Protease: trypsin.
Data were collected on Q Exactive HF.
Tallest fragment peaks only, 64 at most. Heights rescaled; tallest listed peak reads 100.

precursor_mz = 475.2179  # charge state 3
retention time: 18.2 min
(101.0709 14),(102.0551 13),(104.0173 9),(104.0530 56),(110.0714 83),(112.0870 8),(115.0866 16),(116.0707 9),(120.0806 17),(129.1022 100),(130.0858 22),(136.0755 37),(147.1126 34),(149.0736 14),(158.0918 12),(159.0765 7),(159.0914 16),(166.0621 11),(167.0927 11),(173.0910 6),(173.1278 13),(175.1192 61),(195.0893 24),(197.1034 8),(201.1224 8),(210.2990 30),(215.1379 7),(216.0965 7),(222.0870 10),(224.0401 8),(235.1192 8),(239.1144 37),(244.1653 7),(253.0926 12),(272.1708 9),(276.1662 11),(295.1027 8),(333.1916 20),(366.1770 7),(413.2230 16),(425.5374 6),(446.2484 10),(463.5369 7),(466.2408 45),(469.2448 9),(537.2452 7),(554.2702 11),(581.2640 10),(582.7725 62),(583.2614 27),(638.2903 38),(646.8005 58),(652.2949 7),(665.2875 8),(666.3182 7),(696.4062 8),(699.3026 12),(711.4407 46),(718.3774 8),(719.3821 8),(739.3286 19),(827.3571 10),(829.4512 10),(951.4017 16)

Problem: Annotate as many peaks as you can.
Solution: y10(2+) at 582.7725, y1 at 175.1192, y11(2+) at 646.8005, immonium M at 104.0530, y3 at 466.2408, y11-NH3(2+) at 638.2903, immonium Y at 136.0755, y6 at 739.3286, y8 at 951.4017, immonium Q at 101.0709, y1-NH3 at 158.0918, y9(2+) at 554.2702, y4 at 581.2640, immonium R-NH3 at 112.0870, y5 at 652.2949

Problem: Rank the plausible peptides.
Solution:
1. MQGRPDSADYQR, confident

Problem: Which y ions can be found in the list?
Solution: y1, y3, y4, y5, y6, y8, y9, y10 and y11.

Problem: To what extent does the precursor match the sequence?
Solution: The calculated value is m/z 475.2176, and the resulting error is +0.6 ppm.